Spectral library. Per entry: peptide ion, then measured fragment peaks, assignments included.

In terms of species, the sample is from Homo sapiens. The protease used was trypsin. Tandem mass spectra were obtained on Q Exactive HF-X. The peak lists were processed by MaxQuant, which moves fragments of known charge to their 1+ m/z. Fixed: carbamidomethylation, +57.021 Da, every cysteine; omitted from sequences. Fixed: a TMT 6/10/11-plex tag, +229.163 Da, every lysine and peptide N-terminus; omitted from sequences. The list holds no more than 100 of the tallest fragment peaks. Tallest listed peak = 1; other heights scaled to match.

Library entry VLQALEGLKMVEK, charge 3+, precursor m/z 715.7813
mz 101.071, relInt 0.051, assignment immonium Q
mz 102.055, relInt 0.068, assignment immonium E
mz 110.072, relInt 0.175
mz 120.081, relInt 0.195
mz 133.043, relInt 0.030
mz 136.076, relInt 0.319
mz 141.102, relInt 0.023
mz 155.082, relInt 0.024
mz 155.126, relInt 0.030
mz 156.124, relInt 0.034
mz 157.134, relInt 0.028
mz 159.092, relInt 0.045
mz 169.098, relInt 0.027
mz 169.134, relInt 0.062
mz 173.150, relInt 0.076
mz 175.120, relInt 0.063
mz 175.157, relInt 0.031
mz 176.160, relInt 0.044
mz 183.150, relInt 0.026
mz 186.154, relInt 0.041
mz 187.072, relInt 0.034
mz 187.108, relInt 0.027
mz 188.160, relInt 0.047
mz 197.129, relInt 0.049
mz 201.124, relInt 0.040
mz 217.083, relInt 0.031
mz 229.119, relInt 0.036
mz 229.168, relInt 0.028
mz 230.171, relInt 1.000, assignment intact tag
mz 242.151, relInt 0.034
mz 248.182, relInt 0.091
mz 301.245, relInt 0.154, assignment a1
mz 313.245, relInt 0.030
mz 317.203, relInt 0.037
mz 329.240, relInt 0.229, assignment b1
mz 343.255, relInt 0.025
mz 376.277, relInt 0.396, assignment y1
mz 386.261, relInt 0.025
mz 463.309, relInt 0.153
mz 473.330, relInt 0.095
mz 480.267, relInt 0.069
mz 489.361, relInt 0.024
mz 491.305, relInt 0.036
mz 505.319, relInt 0.064, assignment y2
mz 513.336, relInt 0.035
mz 534.346, relInt 0.165
mz 535.309, relInt 0.048
mz 570.383, relInt 0.108, assignment b3
mz 603.391, relInt 0.023, assignment y6^2
mz 604.388, relInt 0.056, assignment y3
mz 627.337, relInt 0.061
mz 641.420, relInt 0.078, assignment b4
mz 647.431, relInt 0.077
mz 724.385, relInt 0.038
mz 732.407, relInt 0.025
mz 735.421, relInt 0.115
mz 735.912, relInt 0.029
mz 746.406, relInt 0.083
mz 754.504, relInt 0.047, assignment b5
mz 843.429, relInt 0.052
mz 883.547, relInt 0.049, assignment b6
mz 883.640, relInt 0.115
mz 940.571, relInt 0.035, assignment b7
mz 1031.707, relInt 0.040
mz 1053.600, relInt 0.068
mz 1092.689, relInt 0.115, assignment y5
mz 1107.673, relInt 0.031
mz 1144.788, relInt 0.057
mz 1166.686, relInt 0.047
mz 1192.555, relInt 0.026
mz 1262.795, relInt 0.121, assignment y7
mz 1294.746, relInt 0.077
mz 1352.787, relInt 0.043
mz 1381.777, relInt 0.049
mz 1410.913, relInt 0.054, assignment b9
mz 1430.822, relInt 0.058
mz 1450.801, relInt 0.054
mz 1467.810, relInt 0.063
mz 1504.920, relInt 0.037, assignment y9
mz 1541.953, relInt 0.025, assignment b10
mz 1567.887, relInt 0.037
mz 1575.964, relInt 0.055, assignment y10
mz 1581.895, relInt 0.058
mz 1641.021, relInt 0.025, assignment b11
mz 1660.975, relInt 0.026
mz 1704.020, relInt 0.047, assignment y11
mz 1710.937, relInt 0.141
mz 1779.956, relInt 0.041
mz 1797.970, relInt 0.057
mz 1817.103, relInt 0.110, assignment y12
mz 1836.091, relInt 0.034
mz 1899.017, relInt 0.034
mz 1909.002, relInt 0.039
mz 1916.173, relInt 0.039
mz 1927.012, relInt 0.078
mz 1972.194, relInt 0.025
mz 1987.207, relInt 0.108
mz 1989.213, relInt 0.325
mz 2096.104, relInt 0.066
mz 2145.336, relInt 0.743, assignment parent
ID confidence: very high